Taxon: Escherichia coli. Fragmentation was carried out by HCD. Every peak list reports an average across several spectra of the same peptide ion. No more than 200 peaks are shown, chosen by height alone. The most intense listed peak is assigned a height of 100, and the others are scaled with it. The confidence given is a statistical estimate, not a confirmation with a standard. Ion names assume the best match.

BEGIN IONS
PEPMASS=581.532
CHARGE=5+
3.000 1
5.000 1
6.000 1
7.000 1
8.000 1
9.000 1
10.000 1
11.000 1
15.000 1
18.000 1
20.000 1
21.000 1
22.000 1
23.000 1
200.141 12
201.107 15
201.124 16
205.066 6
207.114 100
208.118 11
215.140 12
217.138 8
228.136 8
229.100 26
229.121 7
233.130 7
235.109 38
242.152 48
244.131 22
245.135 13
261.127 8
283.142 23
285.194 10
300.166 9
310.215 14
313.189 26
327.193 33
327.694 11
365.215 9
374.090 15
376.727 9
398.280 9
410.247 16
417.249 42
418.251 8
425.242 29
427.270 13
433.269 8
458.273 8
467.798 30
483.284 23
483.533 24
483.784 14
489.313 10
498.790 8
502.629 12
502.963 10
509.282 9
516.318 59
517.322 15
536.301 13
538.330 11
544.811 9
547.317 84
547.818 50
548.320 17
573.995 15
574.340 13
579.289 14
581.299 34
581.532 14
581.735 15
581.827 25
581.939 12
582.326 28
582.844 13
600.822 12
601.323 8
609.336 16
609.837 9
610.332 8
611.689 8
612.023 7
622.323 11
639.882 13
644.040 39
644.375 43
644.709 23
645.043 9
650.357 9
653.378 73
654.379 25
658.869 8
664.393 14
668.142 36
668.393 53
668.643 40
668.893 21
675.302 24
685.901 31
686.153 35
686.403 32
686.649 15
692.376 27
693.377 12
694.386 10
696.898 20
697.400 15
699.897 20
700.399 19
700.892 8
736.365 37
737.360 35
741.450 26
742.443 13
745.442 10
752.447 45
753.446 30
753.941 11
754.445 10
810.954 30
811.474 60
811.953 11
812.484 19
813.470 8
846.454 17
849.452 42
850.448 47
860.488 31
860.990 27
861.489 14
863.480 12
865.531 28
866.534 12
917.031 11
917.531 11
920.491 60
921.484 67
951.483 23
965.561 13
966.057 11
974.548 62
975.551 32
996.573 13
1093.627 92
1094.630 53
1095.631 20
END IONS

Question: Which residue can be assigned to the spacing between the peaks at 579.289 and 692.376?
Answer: The observed gap, 113.087, agrees with the residue mass of leucine or isoleucine (L/I), 113.084.

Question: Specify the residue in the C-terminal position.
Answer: R (arginine).

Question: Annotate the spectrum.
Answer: [(417.249, "y3 +LER"), (516.318, "y4 +V"), (653.378, "y5 +H"), (327.193, "y5^2+"), (752.447, "y6 +V"), (376.727, "y6^2+"), (865.531, "y7 +I"), (433.269, "y7^2+"), (996.573, "y8 +M"), (498.790, "y8^2+"), (1093.627, "y9 +P"), (547.317, "y9^2+"), (365.215, "y9^3+"), (639.882, "y11^2+ +GK"), (696.898, "y12^2+ +N"), (502.629, "y13^3+ +I"), (810.954, "y14^2+ +D"), (860.488, "y15^2+ +V"), (573.995, "y15^3+"), (917.031, "y16^2+ +L"), (611.689, "y16^3+"), (965.561, "y17^2+ +P"), (644.040, "y17^3+"), (235.109, "b2 +YA"), (579.289, "b5 +STR"), (692.376, "b6 +L"), (846.454, "b8 +PG"), (974.548, "b9 +K"), (536.301, "b10^2+ +P"), (699.897, "b13^2+ +LVD"), (207.114, "a2"), (581.532, "precursor^5+"), (200.141, "IN-CO internal"), (201.107, "PM-CO internal"), (201.124, "DI-CO internal"), (217.138, "MI-CO internal"), (228.136, "IN internal"), (229.100, "PM internal"), (229.121, "DI internal"), (245.135, "MI internal"), (300.166, "NGK internal"), (310.215, "PLV internal"), (425.242, "PLVD internal"), (458.273, "STRL internal"), (538.330, "PLVDI internal"), (208.118, "a2 iso1"), (327.694, "y5^2+ iso1"), (418.251, "y3 iso1"), (502.963, "y13^3+ iso1"), (517.322, "y4 iso1"), (547.818, "y9^2+ iso1"), (548.320, "y9^2+ iso2"), (581.735, "precursor^5+ iso1"), (581.939, "precursor^5+ iso2"), (612.023, "y16^3+ iso1"), (644.375, "y17^3+ iso1"), (644.709, "y17^3+ iso2"), (645.043, "y17^3+ iso3"), (654.379, "y5 iso1"), (693.377, "b6 iso1"), (694.386, "b6 iso2"), (697.400, "y12^2+ iso1"), (700.399, "b13^2+ iso1"), (700.892, "b13^2+ iso2"), (753.446, "y6 iso1"), (754.445, "y6 iso2"), (860.990, "y15^2+ iso1"), (861.489, "y15^2+ iso2"), (866.534, "y7 iso1"), (917.531, "y16^2+ iso1"), (966.057, "y17^2+ iso1"), (975.551, "b9 iso1"), (1094.630, "y9 iso1"), (1095.631, "y9 iso2")]

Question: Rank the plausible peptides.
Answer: YASTRLPGKPLVDINGKPMIVHVLER
Est. probability: 99%

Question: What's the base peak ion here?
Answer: The m/z 207.114 peak is a2, meaning the first 2 residues (YA), charge 1+, minus CO.